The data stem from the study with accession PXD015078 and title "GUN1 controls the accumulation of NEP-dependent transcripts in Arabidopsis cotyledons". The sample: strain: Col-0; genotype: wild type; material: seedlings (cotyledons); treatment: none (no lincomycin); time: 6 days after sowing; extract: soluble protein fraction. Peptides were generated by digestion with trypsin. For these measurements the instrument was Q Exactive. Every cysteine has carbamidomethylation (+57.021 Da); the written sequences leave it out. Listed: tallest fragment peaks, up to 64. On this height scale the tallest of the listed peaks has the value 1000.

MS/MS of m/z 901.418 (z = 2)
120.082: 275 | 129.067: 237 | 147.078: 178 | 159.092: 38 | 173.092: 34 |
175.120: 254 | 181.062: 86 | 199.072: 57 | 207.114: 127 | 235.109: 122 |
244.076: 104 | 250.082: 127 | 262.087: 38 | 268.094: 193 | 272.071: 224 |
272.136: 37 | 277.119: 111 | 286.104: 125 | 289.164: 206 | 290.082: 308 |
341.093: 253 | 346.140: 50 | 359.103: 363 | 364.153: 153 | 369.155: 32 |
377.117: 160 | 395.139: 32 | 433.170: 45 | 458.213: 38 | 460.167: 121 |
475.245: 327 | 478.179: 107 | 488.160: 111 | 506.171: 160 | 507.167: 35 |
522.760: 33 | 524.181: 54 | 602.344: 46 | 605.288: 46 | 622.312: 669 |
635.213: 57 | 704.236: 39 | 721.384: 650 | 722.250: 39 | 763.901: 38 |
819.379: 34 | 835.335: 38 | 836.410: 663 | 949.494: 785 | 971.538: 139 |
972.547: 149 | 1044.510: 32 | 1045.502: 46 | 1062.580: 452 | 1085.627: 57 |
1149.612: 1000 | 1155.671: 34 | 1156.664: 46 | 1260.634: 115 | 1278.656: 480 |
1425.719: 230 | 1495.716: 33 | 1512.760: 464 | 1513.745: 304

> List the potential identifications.
ECSFESLLDVFWNR
How sure: near certain
Could also be: none in contention

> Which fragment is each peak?
  1149.61 y9
  949.49 y7
  622.31 y4
  836.41 y6
  721.38 y5
  1278.66 y10
  1512.76 y12
  1062.58 y8
  359.10 b3-H2O
  475.25 y3
  290.08 b2
  120.08 immonium F
  175.12 y1
  1425.72 y11
  272.07 b2-H2O
  289.16 y2
  506.17 b4-H2O
  377.12 b3
  364.15 internal SFE
  207.11 internal SF-CO
  235.11 internal SF
  1260.63 y10-H2O
  277.12 internal FE
  635.21 b5-H2O
  524.18 b4
  346.14 internal SFE-H2O
  605.29 y4-NH3
  722.25 b6-H2O
  835.34 b7-H2O
  458.21 y3-NH3
  262.09 a2
  159.09 immonium W
  272.14 y2-NH3
  819.38 y6-NH3
  395.14 internal CSF

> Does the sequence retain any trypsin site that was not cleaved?
There are none.

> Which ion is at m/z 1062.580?
The m/z 1062.580 peak is y8, meaning the last 8 residues (LLDVFWNR), charge 1+.

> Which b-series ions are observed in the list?
b2, b3 and b4.